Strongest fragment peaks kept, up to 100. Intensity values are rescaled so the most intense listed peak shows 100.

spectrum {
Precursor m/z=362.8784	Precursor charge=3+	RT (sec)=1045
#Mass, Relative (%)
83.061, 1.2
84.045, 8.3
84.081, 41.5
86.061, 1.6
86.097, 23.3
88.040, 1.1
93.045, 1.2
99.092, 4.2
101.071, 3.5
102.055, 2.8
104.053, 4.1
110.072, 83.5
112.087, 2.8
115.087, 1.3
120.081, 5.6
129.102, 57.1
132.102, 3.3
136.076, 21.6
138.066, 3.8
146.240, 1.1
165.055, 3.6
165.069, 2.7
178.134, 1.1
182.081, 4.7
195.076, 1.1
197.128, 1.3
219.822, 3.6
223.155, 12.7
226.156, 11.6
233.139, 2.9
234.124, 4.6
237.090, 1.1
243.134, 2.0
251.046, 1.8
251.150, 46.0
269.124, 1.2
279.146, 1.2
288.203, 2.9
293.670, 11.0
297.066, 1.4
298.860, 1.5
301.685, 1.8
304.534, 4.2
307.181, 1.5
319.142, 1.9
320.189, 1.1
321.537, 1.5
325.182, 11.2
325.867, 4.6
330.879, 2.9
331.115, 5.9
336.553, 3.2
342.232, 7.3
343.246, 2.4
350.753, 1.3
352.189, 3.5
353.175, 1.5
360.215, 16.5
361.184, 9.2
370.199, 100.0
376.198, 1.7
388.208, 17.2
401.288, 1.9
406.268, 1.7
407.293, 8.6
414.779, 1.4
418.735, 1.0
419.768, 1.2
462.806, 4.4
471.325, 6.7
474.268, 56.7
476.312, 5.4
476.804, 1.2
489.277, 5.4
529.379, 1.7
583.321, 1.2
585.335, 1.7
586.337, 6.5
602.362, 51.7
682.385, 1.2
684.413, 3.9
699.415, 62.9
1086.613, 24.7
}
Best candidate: HLHPKGREL
Certainty: almost certain
Mods: none
Chemical formula: C48H79N17O12
Precursor mass error: +3.6 ppm
Explained intensity: 68%
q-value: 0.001
Protein's organism: Homo sapiens
Observed mass: 1085.613 Da
Annotation: b3-H2O = 370.199, imm(H) = 110.072, y6 = 699.415, y4 = 474.268, y5 = 602.362, b2 = 251.150, imm(K-NH3) = 84.081, precursor = 1086.613, imm(L/I) = 86.097, b3 = 388.208, a3 = 360.215, a2 = 223.155, internal PK = 226.156, imm(E-H2O) = 84.045, y1 = 132.102, b2-H2O = 233.139, imm(E) = 102.055, imm(R-NH3) = 112.087, b4++ = 243.134, y5++ = 301.685, y5-NH3 = 585.335, b5++ = 307.181, y6-NH3 = 682.385, y7++ = 418.735

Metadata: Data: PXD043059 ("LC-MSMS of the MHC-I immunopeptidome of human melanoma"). Material from Homo sapiens was analysed. Experimental condition: extract: MHC class I immunoprecipitated peptides. No digest: the peptides were measured without adding a protease. The peptides were measured on orbitrap.